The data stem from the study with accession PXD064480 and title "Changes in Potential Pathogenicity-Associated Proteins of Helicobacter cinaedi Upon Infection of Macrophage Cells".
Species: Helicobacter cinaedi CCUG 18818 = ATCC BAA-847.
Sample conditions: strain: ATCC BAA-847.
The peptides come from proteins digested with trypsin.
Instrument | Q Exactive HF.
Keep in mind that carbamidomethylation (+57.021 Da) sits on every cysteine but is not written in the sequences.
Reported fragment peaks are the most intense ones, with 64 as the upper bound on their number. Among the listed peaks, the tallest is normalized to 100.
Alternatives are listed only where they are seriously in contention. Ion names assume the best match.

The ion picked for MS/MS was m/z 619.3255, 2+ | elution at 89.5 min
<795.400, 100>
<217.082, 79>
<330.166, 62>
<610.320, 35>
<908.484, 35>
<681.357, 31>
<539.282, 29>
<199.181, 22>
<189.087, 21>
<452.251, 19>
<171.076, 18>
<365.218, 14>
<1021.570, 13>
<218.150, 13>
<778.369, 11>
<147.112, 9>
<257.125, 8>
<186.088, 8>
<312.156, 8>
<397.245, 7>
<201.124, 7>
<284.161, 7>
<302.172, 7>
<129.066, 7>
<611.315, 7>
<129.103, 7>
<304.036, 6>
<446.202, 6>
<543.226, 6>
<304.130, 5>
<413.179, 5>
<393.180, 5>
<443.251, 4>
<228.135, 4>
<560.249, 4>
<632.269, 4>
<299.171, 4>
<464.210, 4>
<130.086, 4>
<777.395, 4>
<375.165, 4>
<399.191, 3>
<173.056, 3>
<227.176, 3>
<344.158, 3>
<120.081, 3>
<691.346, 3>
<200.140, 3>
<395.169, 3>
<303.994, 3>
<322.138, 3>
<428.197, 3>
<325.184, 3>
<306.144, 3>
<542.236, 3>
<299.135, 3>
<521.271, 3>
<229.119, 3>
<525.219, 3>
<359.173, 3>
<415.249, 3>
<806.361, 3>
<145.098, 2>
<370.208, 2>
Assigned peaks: 120.08 -> immonium F; 129.10 -> y1-H2O; 130.09 -> y1-NH3; 147.11 -> y1; 186.09 -> internal NA; 189.09 -> a2; 199.18 -> internal LI-CO; 200.14 -> y2-H2O; 201.12 -> y2-NH3; 217.08 -> b2; 218.15 -> y2; 227.18 -> internal LI; 228.14 -> internal IN; 229.12 -> internal DL; 257.13 -> internal NAA; 299.17 -> internal INA; 302.17 -> a3; 304.13 -> internal SSF-H2O; 306.14 -> internal SFA; 312.16 -> b3-H2O; 322.14 -> internal SSF; 330.17 -> b3; 344.16 -> internal NAAS; 365.22 -> y3; 370.21 -> internal INAA; 393.18 -> internal ASSF; 443.25 -> b4; 452.25 -> y4; 521.27 -> y5-H2O; 539.28 -> y5; 610.32 -> y6; 681.36 -> y7; 777.40 -> y8-H2O; 778.37 -> y8-NH3; 795.40 -> y8; 908.48 -> y9; 1021.57 -> y10
Ranked matches:
* TDLINAASSFAK (99%)
Mods: none; Theoretical neutral mass: 1236.6350 Da; Matched intensity: 83%; Backbone bonds with an ion: 10 of 11; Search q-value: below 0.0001; Residues whose order the peaks leave open: T1-D2